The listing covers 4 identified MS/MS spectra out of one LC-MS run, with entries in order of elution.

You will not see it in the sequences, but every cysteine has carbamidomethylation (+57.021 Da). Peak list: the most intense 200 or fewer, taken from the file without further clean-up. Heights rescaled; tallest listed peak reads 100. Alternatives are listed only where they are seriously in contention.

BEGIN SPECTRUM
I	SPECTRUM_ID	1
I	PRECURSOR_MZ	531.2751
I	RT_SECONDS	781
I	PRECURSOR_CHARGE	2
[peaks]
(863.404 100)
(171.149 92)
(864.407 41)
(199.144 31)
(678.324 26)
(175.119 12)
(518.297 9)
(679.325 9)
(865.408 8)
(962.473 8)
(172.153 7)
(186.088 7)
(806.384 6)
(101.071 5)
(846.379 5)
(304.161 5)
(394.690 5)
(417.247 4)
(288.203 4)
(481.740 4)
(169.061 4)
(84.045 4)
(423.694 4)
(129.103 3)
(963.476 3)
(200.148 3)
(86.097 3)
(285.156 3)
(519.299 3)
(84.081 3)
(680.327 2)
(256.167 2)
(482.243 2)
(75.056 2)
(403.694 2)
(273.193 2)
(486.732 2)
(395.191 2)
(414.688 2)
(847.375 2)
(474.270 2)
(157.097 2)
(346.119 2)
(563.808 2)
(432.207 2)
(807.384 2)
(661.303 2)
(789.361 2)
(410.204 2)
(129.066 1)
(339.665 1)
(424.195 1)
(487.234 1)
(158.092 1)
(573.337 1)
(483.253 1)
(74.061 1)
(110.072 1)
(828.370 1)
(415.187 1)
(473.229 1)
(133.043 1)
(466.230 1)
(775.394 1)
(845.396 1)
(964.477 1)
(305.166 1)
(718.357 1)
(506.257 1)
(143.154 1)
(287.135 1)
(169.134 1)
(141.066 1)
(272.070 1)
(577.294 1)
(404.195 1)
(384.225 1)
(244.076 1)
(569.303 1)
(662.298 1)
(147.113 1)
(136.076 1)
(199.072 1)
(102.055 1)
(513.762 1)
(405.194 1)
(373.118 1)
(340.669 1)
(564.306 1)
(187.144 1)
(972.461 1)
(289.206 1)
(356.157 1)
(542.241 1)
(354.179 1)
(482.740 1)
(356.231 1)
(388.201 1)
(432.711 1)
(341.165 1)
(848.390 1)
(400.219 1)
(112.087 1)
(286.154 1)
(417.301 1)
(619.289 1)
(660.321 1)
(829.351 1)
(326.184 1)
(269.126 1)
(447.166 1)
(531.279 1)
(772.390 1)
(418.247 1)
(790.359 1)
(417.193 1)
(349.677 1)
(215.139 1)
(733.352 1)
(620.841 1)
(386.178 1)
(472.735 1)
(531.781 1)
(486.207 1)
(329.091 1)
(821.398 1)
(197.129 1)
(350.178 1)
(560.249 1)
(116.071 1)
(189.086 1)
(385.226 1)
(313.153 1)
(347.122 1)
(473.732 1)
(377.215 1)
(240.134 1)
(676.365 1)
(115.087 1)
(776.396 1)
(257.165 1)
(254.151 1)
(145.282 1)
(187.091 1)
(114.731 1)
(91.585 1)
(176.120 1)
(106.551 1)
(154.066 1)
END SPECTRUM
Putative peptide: VVGQCTIER - very strong, 99%
Peak annotations: 74.06 [imm T] | 84.05 [imm E-H2O] | 86.10 [imm L/I] | 101.07 [imm Q] | 102.06 [imm E] | 112.09 [imm R-NH3] | 129.10 [int VG-CO] | 133.04 [imm C(cam)] | 157.10 [int VG] | 158.09 [y1-NH3] | 171.15 [a2] | 172.15 [a2 M+1] | 175.12 [y1] | 176.12 [y1 M+1] | 186.09 [int GQ] | 187.09 [int GQ M+1] | 187.14 [int TI-CO] | 197.13 [int TI-H2O] | 199.14 [b2] | 200.15 [b2 M+1] | 215.14 [int TI] | 256.17 [b3] | 285.16 [int VGQ] | 286.15 [y2-H2O] | 287.14 [y2-NH3] | 304.16 [y2] | 305.17 [y2 M+1] | 339.67 [y5++] | 346.12 [int GQC] | 347.12 [int GQC M+1] | 356.23 [a4] | 384.23 [b4] | 394.69 [y6-H2O++] | 395.19 [y6-H2O++ M+1] | 400.22 [y3-NH3] | 403.69 [y6++] | 404.20 [y6++ M+1] | 417.25 [y3] | 418.25 [y3 M+1] | 423.69 [y7-NH3++] | 424.20 [y7-NH3++ M+1] | 432.21 [y7++] | 432.71 [y7++ M+1] | 447.17 [int GQCT] | 472.74 [y8-H2O++] | 473.23 [y8-NH3++] | 473.73 [y8-NH3++ M+1] | 481.74 [y8++] | 482.24 [y8++ M+1] | 482.74 [y8++ M+2] | 518.30 [y4] | 519.30 [y4 M+1] | 661.30 [y5-NH3] | 678.32 [y5] | 679.33 [y5 M+1] | 680.33 [y5 M+2] | 789.36 [y6-NH3] | 790.36 [y6-NH3 M+1] | 806.38 [y6] | 807.38 [y6 M+1] | 845.40 [y7-H2O] | 846.38 [y7-NH3] | 863.40 [y7] | 864.41 [y7 M+1] | 865.41 [y7 M+2] | 962.47 [y8] | 963.48 [y8 M+1] | 964.48 [y8 M+2]

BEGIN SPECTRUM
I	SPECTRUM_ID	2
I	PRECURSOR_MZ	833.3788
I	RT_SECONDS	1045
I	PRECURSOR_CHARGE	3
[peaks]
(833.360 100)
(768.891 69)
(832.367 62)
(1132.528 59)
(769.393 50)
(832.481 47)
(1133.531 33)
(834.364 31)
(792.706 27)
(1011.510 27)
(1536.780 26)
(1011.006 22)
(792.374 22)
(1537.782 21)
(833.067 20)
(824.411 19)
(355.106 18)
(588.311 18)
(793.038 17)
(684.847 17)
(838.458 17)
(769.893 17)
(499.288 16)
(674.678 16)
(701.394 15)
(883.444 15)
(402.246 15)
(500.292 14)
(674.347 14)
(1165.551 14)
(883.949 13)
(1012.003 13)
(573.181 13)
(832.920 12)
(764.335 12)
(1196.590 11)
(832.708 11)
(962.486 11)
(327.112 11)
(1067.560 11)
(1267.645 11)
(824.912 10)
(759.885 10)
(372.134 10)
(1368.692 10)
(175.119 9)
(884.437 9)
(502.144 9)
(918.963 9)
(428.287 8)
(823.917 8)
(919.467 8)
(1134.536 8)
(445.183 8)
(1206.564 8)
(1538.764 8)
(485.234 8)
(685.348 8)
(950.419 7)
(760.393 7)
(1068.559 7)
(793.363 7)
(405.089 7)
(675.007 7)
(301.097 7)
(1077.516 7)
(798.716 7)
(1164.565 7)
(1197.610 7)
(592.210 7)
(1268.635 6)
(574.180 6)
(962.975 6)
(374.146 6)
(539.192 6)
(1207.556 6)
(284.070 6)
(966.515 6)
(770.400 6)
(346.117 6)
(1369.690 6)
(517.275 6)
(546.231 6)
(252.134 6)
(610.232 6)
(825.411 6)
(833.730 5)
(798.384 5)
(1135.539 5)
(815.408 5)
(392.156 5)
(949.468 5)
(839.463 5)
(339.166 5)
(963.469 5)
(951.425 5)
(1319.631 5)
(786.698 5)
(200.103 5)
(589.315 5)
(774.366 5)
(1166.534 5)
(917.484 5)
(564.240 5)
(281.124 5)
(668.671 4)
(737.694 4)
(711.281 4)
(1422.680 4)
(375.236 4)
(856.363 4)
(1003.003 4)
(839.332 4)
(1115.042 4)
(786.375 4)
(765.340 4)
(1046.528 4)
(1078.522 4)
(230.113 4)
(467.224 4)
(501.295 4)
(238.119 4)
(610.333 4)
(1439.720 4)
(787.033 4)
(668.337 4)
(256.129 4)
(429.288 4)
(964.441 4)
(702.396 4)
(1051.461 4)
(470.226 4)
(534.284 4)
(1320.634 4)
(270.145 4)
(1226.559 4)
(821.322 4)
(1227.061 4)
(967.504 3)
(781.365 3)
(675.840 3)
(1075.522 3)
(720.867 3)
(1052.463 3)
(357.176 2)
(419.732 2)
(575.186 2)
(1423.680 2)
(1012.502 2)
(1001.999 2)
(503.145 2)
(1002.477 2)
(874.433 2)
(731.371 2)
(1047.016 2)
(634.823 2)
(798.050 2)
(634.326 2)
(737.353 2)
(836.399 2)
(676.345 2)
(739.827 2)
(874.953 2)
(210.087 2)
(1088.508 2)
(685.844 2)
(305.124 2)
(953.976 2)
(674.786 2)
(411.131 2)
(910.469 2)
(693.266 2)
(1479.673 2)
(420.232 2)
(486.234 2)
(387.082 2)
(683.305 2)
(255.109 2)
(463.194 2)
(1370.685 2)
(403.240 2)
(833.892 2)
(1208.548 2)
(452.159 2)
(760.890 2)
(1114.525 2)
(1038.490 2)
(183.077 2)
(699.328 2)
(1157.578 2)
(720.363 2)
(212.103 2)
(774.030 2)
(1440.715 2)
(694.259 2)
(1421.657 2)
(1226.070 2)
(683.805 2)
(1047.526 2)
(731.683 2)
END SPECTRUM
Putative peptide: (ac)-M(ox)CGAPSATQPATAETQHIADQVR - strong, 90%
Peak annotations: 175.12 [y1] | 212.10 [int TQ-H2O] | 230.11 [int TQ] | 238.12 [int APS-H2O] | 252.13 [int PAT-H2O] | 256.13 [int APS] | 270.15 [int PAT] | 357.18 [int PSAT] | 402.25 [y3] | 419.73 [y7++] | 420.23 [y7++ M+1] | 470.23 [int PATAE] | 485.23 [int PSATQ] | 486.23 [int PSATQ M+1] | 517.28 [y4] | 534.28 [y9++] | 588.31 [y5] | 589.32 [y5 M+1] | 634.33 [y11++] | 634.82 [y11++ M+1] | 675.84 [y12-H2O++] | 676.35 [y12-H2O++ M+1] | 684.85 [y12++] | 685.35 [y12++ M+1] | 685.84 [y12++ M+2] | 701.39 [y6] | 702.40 [y6 M+1] | 720.36 [y13++] | 759.89 [y14-H2O++] | 760.39 [y14-H2O++ M+1] | 760.89 [y14-H2O++ M+2] | 768.89 [y14++] | 769.39 [y14++ M+1] | 769.89 [y14++ M+2] | 770.40 [y14++ M+3] | 823.92 [y15-H2O++] | 824.41 [y15-NH3++] | 824.91 [y15-NH3++ M+1] | 825.41 [y15-NH3++ M+2] | 838.46 [y7] | 839.46 [y7 M+1] | 874.43 [y16-H2O++] | 883.44 [y16++] | 883.95 [y16++ M+1] | 918.96 [y17++] | 919.47 [y17++ M+1] | 953.98 [y18-NH3++] | 962.49 [y18++] | 966.52 [y8] | 1002.00 [y19-H2O++] | 1011.01 [y19++] | 1011.51 [y19++ M+1] | 1046.53 [y20++] | 1067.56 [y9] | 1068.56 [y9 M+1] | 1196.59 [y10] | 1267.65 [y11] | 1368.69 [y12] | 1369.69 [y12 M+1] | 1370.69 [y12 M+2] | 1439.72 [y13] | 1440.72 [y13 M+1] | 1536.78 [y14] | 1537.78 [y14 M+1]

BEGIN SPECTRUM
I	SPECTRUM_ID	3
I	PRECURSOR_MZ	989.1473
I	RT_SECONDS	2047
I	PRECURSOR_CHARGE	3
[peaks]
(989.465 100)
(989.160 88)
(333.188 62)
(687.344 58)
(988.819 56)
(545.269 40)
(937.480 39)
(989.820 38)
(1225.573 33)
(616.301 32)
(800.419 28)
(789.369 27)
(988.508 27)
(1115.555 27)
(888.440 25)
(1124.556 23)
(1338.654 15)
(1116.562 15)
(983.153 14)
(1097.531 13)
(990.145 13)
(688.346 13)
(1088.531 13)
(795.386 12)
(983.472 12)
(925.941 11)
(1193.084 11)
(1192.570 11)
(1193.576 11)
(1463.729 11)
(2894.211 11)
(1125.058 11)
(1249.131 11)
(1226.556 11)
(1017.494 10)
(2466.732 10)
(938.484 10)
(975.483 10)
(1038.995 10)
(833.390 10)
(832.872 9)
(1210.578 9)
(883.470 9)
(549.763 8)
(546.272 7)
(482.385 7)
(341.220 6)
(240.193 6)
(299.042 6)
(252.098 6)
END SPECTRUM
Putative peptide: GFFTQHAVQVFNSYIQCHLAAPDGTR with an M+1 precursor - strong, 90%
Peak annotations: 333.19 [y3] | 545.27 [y5] | 546.27 [y5 M+1] | 549.76 [b10-NH3++] | 616.30 [y6] | 687.34 [y7] | 688.35 [y7 M+1] | 789.37 [b7] | 800.42 [y8] | 888.44 [b8] | 925.94 [b16-NH3++] | 937.48 [y9] | 938.48 [y9 M+1] | 983.15 [parent-NH3+++] | 1039.00 [y18++] | 1088.53 [y19++] | 1097.53 [y10] | 1115.56 [b10] | 1116.56 [b10 M+1] | 1192.57 [y21++] | 1210.58 [b21++] | 1225.57 [y11] | 1338.65 [y12] | 1463.73 [b13]

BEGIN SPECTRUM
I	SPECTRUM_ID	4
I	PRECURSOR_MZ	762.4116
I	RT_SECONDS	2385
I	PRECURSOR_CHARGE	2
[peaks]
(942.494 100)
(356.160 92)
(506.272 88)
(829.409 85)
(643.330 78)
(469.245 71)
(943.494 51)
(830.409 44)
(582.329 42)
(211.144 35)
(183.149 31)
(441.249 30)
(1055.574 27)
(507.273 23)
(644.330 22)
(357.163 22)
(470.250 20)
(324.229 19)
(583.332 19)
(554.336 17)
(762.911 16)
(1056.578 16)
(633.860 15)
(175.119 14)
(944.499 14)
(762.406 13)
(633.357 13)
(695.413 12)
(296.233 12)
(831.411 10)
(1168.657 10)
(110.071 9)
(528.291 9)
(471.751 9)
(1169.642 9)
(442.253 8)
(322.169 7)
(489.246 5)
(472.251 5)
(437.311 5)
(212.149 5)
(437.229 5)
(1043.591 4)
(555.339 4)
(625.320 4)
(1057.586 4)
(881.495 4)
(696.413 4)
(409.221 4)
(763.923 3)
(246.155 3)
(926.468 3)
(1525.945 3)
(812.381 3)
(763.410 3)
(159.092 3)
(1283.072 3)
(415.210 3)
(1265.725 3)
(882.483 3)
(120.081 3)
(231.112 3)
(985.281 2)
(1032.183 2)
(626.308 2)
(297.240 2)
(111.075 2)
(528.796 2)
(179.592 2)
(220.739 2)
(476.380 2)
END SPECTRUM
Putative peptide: (pyro)-QFPLILWHPYAR - very strong, 99%
Peak annotations: 110.07 [imm H] | 111.08 [imm H M+1] | 120.08 [imm F] | 159.09 [imm W] | 175.12 [y1] | 183.15 [int PL-CO] | 211.14 [int PL] | 212.15 [int PL M+1] | 231.11 [a2] | 246.16 [y2] | 324.23 [int PLI] | 356.16 [b3] | 357.16 [b3 M+1] | 409.22 [y3] | 415.21 [y6++] | 437.23 [int LWH] | 437.31 [int PLIL] | 441.25 [a4] | 442.25 [a4 M+1] | 469.25 [b4] | 470.25 [b4 M+1] | 471.75 [y7++] | 472.25 [y7++ M+1] | 489.25 [y4-NH3] | 506.27 [y4] | 507.27 [y4 M+1] | 528.29 [y8++] | 528.80 [y8++ M+1] | 554.34 [a5] | 555.34 [a5 M+1] | 582.33 [b5] | 583.33 [b5 M+1] | 626.31 [y5-NH3] | 633.36 [y10++] | 633.86 [y10++ M+1] | 643.33 [y5] | 644.33 [y5 M+1] | 695.41 [b6] | 696.41 [b6 M+1] | 762.41 [parent++] | 762.91 [parent++ M+1] | 763.41 [parent++ M+2] | 812.38 [y6-NH3] | 829.41 [y6] | 830.41 [y6 M+1] | 831.41 [y6 M+2] | 881.50 [b7] | 942.49 [y7] | 943.49 [y7 M+1] | 944.50 [y7 M+2] | 1055.57 [y8] | 1056.58 [y8 M+1] | 1057.59 [y8 M+2] | 1168.66 [y9] | 1265.73 [y10]

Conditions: Organism(s): Homo sapiens. Conditions of this sample: run type: fraction series; strain: MHCC97H; material: cells; health: hepatocellular carcinoma; method: Q Exactive, data-dependent LC-MS/MS; fraction: fraction 23. Precursor fragmentation: HCD.